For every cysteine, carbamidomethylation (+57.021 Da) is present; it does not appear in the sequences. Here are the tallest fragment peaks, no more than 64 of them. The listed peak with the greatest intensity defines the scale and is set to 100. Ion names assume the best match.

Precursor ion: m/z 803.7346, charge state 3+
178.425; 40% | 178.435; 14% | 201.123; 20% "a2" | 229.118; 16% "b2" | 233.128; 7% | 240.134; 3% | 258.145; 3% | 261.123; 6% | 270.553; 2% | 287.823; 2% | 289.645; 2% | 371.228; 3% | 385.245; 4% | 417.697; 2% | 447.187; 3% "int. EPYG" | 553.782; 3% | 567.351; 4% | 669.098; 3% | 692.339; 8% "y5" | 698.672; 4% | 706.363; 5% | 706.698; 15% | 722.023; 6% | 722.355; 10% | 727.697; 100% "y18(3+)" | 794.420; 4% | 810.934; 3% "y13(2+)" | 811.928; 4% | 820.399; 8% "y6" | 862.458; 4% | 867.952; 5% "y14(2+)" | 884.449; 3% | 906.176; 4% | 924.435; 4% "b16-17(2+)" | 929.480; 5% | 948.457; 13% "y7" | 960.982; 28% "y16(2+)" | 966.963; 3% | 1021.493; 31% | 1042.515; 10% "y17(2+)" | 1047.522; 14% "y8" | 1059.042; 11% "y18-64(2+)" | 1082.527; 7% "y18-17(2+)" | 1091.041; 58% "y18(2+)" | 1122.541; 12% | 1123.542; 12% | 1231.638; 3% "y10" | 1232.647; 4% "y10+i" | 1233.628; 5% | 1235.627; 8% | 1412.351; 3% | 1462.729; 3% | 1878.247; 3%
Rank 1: VEPYGENFNKALVQQM[Oxidation]EQLR, probability 0.99
Chemical formula: C105H165N29O34S; Calculated mass: 2408.1794 Da; Bonds covered: 10 of 19; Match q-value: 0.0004; From protein: Apolipoprotein A-IV (APOA4, P06727); Residues: 307-326; Protein's organism: Homo sapiens; Measured neutral mass: 2408.182 Da

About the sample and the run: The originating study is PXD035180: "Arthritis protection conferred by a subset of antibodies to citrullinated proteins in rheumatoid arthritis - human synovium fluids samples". In terms of species, the sample is from Homo sapiens. Synovial fluid from rheumatoid arthritis patients was subjected to immunoprecipitation with monoclonal anti-citrullinated protein antibodies (E4, L2, and the non-citrulline-binding mutant E4m) to identify captured proteins. Recorded for this sample: material: synovial fluid, immunoprecipitated; clinical group: rheumatoid arthritis. Proteins were digested with trypsin. These are HCD spectra acquired on Orbitrap Fusion Lumos.